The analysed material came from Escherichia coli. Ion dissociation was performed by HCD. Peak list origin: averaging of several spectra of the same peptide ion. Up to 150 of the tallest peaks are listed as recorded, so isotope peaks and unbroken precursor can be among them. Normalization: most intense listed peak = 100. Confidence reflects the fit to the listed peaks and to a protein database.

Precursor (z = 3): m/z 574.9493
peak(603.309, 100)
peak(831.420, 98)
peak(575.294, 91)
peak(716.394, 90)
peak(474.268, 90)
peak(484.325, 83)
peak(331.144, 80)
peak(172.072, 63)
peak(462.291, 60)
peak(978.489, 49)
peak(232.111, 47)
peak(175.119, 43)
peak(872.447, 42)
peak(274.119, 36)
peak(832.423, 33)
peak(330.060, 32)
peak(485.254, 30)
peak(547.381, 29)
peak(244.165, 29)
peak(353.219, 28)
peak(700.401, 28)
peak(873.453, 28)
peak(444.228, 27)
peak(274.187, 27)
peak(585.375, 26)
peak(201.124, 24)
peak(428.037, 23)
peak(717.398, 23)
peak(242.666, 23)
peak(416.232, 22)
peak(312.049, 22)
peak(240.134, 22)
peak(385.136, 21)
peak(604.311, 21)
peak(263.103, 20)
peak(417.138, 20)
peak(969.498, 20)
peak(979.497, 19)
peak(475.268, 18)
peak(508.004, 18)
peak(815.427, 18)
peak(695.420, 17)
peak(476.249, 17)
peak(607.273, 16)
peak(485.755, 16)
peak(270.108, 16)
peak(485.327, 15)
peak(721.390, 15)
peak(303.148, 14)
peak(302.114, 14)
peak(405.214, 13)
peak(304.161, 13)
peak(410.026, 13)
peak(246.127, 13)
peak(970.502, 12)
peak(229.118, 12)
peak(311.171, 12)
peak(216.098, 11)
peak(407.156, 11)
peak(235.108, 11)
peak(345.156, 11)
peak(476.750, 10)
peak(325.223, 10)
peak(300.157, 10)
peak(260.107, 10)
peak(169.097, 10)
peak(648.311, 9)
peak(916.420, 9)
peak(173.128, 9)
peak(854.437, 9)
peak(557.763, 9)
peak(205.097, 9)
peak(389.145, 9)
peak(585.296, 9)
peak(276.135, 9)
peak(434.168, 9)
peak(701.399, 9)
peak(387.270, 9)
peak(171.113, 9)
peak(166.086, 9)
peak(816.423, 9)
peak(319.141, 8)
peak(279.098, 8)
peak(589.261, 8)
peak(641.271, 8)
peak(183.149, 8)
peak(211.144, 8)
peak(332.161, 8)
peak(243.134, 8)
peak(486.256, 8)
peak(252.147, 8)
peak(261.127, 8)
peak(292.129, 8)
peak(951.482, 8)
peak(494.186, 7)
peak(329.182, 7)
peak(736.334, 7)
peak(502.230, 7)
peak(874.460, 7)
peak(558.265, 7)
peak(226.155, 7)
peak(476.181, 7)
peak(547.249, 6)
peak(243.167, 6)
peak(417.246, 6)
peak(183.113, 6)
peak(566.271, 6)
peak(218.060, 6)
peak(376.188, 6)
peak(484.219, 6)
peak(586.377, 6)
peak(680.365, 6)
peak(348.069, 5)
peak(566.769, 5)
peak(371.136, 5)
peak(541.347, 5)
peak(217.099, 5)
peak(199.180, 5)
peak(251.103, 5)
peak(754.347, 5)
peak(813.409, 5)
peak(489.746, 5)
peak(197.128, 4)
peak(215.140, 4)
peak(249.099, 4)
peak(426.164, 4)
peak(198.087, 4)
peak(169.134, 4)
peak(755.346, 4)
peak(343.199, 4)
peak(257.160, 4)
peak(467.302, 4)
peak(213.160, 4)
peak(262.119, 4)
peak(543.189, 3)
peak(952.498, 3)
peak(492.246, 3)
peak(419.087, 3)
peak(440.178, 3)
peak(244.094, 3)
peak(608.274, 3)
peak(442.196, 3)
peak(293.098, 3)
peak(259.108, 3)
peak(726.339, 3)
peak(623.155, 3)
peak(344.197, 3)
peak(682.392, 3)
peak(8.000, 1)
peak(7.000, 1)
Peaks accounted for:
  173.13 a2
  175.12 y1
  183.11 b2-H2O
  201.12 b2
  242.67 y4 2+
  243.17 y4 2+ isotope
  257.16 y2-NH3
  270.11 internal-PGD
  274.19 y2
  311.17 b3-H2O
  329.18 b3
  385.14 internal-PGDD
  387.27 y3
  407.16 internal-QYD
  426.16 internal-YDF
  467.30 y4-NH3
  476.25 y9-H2O 2+
  476.75 y9-H2O 2+ isotope
  484.33 y4
  485.25 y9 2+
  485.33 y4 isotope
  485.76 y9 2+ isotope
  486.26 y9 2+ 2nd isotope
  492.25 b4
  494.19 internal-SQYD
  585.38 y5
  586.38 y5 isotope
  589.26 b5-H2O
  607.27 b5
  608.27 b5 isotope
  682.39 y6-H2O
  700.40 y6
  701.40 y6 isotope
  726.34 a6
  736.33 b6-H2O
  754.35 b6
  755.35 b6 isotope
  815.43 y7
  816.42 y7 isotope
  854.44 y8-H2O
  872.45 y8
  873.45 y8 isotope
  874.46 y8 2nd isotope
  951.48 y9-H2O
  952.50 y9-H2O isotope
  969.50 y9
  970.50 y9 isotope
Candidate sequences:
* LSQYDFPGDDTPIVR: confident, 99%
Modified residues: none
Elemental formula: C77H115N19O26
Monoisotopic mass: 1721.8261 Da
Intensity explained: 28%
Stretches of unproven order: L1-S2